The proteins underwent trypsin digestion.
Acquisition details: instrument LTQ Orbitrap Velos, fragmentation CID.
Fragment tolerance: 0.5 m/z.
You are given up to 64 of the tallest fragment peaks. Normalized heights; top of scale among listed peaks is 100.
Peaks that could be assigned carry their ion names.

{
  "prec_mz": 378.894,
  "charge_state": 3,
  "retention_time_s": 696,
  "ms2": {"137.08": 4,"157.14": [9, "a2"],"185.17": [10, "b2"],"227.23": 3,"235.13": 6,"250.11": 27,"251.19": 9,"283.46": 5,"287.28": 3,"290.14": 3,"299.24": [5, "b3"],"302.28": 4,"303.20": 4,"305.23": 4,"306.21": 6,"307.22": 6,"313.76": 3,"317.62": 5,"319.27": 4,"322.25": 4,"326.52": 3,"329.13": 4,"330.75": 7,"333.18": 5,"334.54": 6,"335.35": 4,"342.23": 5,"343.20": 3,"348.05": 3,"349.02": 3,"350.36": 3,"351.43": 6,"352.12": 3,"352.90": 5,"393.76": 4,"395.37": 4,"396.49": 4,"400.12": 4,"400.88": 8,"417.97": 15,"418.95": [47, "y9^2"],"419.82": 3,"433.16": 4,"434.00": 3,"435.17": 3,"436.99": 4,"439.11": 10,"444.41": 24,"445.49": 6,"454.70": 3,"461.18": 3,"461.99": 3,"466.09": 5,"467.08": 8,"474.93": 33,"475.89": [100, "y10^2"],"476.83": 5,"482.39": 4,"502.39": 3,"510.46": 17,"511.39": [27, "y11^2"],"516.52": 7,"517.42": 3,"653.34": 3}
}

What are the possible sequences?
LANPAGGR(+6.02)PGSK(+4.03)
Assignment confidence: near certain